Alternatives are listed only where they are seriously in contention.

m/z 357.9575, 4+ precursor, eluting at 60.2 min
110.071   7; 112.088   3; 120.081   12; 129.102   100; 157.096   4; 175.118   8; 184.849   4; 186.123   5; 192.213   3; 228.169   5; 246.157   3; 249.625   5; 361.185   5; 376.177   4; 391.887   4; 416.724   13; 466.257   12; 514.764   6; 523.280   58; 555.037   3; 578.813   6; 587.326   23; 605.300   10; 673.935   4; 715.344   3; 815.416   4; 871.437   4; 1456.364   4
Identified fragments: 175.118 (y(1) +R), 361.185 (y(3) +GE), 605.300 (y(5) +PF), 416.724 (y(7)^2+ +AR), 466.257 (y(8)^2+ +V), 523.280 (y(9)^2+ +N), 587.326 (y(10)^2+ +K), 391.887 (y(10)^3+), 157.096 (b(2) +GV), 815.416 (y(7)-NH3), 514.764 (y(9)-NH3^2+), 578.813 (y(10)-NH3^2+), 129.102 (a(2)), 228.169 (a(3)), 112.088 (immonium R-NH3), 120.081 (immonium F)
Proposed peptide: GVVKNVARPFGER
Chance of being right: 99%
Modifications: none
Share of listed intensity explained: 85%
Neutral mass: 1427.801 Da
Stretches of unproven order: G1-V2, A7-R8, P9-F10, G11-E12

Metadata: The study covers Leishmania tarentolae and Trypanosoma cruzi cruzi. The peptides come from proteins digested with trypsin. Instrument: Q Exactive.